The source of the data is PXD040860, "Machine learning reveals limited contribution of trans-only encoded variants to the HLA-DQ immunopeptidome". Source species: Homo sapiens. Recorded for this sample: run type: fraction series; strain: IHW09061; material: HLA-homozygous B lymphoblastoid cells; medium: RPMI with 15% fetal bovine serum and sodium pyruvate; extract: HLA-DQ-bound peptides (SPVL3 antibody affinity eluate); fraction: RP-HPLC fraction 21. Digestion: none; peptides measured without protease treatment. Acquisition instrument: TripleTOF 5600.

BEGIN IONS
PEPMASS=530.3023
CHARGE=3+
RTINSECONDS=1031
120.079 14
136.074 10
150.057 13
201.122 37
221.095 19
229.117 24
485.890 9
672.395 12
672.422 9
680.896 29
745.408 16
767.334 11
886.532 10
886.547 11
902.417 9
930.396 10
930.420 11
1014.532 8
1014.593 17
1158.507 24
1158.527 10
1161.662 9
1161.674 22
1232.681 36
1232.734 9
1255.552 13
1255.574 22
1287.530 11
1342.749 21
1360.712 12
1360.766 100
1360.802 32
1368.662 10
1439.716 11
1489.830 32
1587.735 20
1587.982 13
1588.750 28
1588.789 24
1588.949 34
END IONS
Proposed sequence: VEQAFQTIARNALK - very high
Molecular formula: C70H117N21O21; Precursor mass error: +7.4 ppm; Share of listed intensity explained: 46%; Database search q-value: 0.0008; Precursor neutral mass: 1587.885 Da; Residues whose order the peaks leave open: T7-I8, A9-K14
Peaks accounted for:
1360.766 y12
201.122 a2
1489.830 y13
680.896 y12++
229.117 b2
1161.674 y10
1342.749 y12-H2O
1014.593 y9
745.408 y13++
120.079 imm(F)
672.395 y12-NH3++
886.547 y8
1232.734 y11
672.422 y6